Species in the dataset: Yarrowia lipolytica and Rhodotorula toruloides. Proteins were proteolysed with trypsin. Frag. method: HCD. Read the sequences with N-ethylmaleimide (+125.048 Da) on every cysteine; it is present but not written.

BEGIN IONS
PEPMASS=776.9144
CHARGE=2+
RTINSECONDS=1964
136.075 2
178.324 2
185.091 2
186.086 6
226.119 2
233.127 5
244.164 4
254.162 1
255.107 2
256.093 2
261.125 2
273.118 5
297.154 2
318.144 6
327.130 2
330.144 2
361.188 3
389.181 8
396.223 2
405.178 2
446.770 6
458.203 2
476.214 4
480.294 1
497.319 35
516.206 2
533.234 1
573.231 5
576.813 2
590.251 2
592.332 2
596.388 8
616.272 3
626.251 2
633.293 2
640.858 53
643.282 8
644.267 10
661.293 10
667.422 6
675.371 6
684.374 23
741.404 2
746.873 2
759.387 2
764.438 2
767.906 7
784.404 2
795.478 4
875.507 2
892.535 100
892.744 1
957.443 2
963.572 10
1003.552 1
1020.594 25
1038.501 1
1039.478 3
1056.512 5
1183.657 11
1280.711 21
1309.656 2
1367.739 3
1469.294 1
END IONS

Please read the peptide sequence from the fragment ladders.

The precursor's neutral mass is 1551.814 Da, given m/z 776.9144 and charge 2+.

In the y series, reading runs from the C-terminus and begins at water plus a proton (19.018):
y2 244.164: +225.146 = a gap, perhaps K + P
y4 497.319: +253.155 = a gap, perhaps P + R
y5 596.388: +99.069 = V
y6 667.422: +71.034 = A
y7 795.478: +128.056 = Q
y8 892.535: +97.057 = P
y9 963.572: +71.037 = A
y10 1020.594: +57.022 = G
y11 1183.657: +163.063 = Y
y12 1280.711: +97.054 = P
y13 1367.739: +87.028 = S
Gap between the last y ion and the whole peptide (MH+): 185.08 = a gap, perhaps A + N, or G + Q

Reading from the N-terminal end, the b series starts at a proton (1.007):
b2 186.086: +185.079 = a gap, perhaps A + N, or G + Q
b3 273.118: +87.032 = S
b5 533.234: +260.116 = a gap, perhaps L/I + M(+15.99), or P + Y
b6 590.251: +57.017 = G
b7 661.293: +71.042 = A
b? 957.443: +296.150 = a gap (residues unknown)
b? 1056.512: +99.069 = V
b? 1309.656: +253.144 = a gap, perhaps P + R
Gap between the last b ion and the whole peptide (MH+, less water): 225.15 = a gap, perhaps K + P

Putting the steps together: <185.079>SPYGAPQAV<253.144><225.146>. This is not a full sequence.

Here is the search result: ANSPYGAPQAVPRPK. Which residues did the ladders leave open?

185.079 = AN (calculated 185.080)
253.144 = PR (calculated 253.154)
225.146 = PK (calculated 225.148)
The whole peptide comes to 1551.816 Da, against 1551.814 measured.

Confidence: 0.99
Peak annotations: y8 at 892.54, y12^2 at 640.86, y4 at 497.32, y10 at 1020.59, y13^2 at 684.37, y12 at 1280.71, y11 at 1183.66, b7-NH3 at 644.27, b7 at 661.29, y9 at 963.57, b7-H2O at 643.28, y5 at 596.39, int(PYGA) at 389.18, prec-H2O^2 at 767.91, b2 at 186.09, y6 at 667.42, int(PYG) at 318.14, y13-H2O^2 at 675.37, y8^2 at 446.77, b3 at 273.12, int(PY-CO) at 233.13, b11 at 1056.51, b6-NH3 at 573.23, y2 at 244.16, y7 at 795.48, y13 at 1367.74, b11-NH3 at 1039.48, int(PQAV) at 396.22, b13 at 1309.66, b10 at 957.44, int(APQ) at 297.15, b3-H2O at 255.11, int(PQ) at 226.12, b6 at 590.25, int(PY) at 261.13, y11^2 at 592.33, imm(Y) at 136.08, b3-NH3 at 256.09, int(SPYG) at 405.18, y8-NH3 at 875.51, b5-NH3 at 516.21, int(SP) at 185.09, b5 at 533.23, b11-H2O at 1038.50, int(PR) at 254.16, y4-NH3 at 480.29